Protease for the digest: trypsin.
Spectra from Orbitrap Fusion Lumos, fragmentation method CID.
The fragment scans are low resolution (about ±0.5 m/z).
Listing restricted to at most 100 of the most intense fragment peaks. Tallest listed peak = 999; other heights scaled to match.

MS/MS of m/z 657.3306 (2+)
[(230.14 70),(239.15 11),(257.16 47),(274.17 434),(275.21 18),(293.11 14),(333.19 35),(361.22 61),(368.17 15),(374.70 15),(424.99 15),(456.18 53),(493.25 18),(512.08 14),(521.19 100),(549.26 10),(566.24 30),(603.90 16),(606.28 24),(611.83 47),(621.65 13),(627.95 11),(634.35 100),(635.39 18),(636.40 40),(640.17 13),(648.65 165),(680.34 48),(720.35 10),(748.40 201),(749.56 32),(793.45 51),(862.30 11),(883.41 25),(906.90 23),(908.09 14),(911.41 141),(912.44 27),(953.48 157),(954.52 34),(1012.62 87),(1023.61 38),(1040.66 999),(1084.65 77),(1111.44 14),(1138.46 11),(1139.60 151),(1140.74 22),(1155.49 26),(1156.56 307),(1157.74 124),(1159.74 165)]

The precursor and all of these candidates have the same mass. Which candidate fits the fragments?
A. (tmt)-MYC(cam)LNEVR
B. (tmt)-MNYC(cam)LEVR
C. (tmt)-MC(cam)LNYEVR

(tmt)-MC(cam)LNYEVR (C). Tally of matched b and y ions: 6 for A, 6 for B and 12 for C.

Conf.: confident
Identified fragments:
| m/z | ion |
|---|---|
| 257.16 | y2-NH3 |
| 274.17 | y2 |
| 333.19 | a1 |
| 361.22 | b1 |
| 493.25 | a2 |
| 521.19 | b2 |
| 566.24 | y4 |
| 606.28 | a3 |
| 634.35 | b3 |
| 635.39 | b3 iso1 |
| 648.65 | parent-H2O^2+ |
| 680.34 | y5 |
| 748.40 | b4 |
| 749.56 | b4 iso1 |
| 793.45 | y6 |
| 883.41 | a5 |
| 911.41 | b5 |
| 912.44 | b5 iso1 |
| 953.48 | y7 |
| 954.52 | y7 iso1 |
| 1023.61 | b6-NH3 |
| 1040.66 | b6 |
| 1139.60 | b7 |
| 1140.74 | b7 iso1 |